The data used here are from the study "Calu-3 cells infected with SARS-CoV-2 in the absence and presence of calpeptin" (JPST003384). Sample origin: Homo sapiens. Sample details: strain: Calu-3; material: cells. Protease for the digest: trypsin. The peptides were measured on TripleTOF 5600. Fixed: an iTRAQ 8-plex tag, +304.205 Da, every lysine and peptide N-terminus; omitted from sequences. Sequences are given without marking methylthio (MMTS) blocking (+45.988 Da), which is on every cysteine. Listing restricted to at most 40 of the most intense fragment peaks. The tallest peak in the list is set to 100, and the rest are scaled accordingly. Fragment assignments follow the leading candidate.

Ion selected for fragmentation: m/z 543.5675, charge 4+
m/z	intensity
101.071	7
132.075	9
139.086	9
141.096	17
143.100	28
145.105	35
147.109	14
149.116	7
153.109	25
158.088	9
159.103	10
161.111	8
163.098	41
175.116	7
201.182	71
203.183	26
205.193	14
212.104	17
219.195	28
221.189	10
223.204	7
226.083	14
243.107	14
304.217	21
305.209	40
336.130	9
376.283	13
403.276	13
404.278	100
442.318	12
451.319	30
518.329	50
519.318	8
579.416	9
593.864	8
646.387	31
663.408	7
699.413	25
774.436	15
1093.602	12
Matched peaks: 451.319 (y1); 442.318 (y2^2+); 593.864 (y5^2+); 699.413 (y7^2+); 404.278 (b1); 518.329 (b2); 646.387 (b3); 774.436 (b4); 376.283 (a1); 101.071 (imm(Q))
Suggested sequence: VNQQPNTSDKK
Conf.: 99%
Mods: only the fixed ones | Elemental formula: C72[13C]21H159N26[15N]3O29 | Calculated mass: 2170.2474 Da | Error: -3.0 ppm | Explained intensity: 35% | Backbone bonds with an ion: 7 of 10 | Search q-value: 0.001 | Protein: Ubiquitin carboxyl-terminal hydrolase 14 (USP14, P54578) | Location: 382-392 | Organism: Homo sapiens | Neutral mass: 2170.241 Da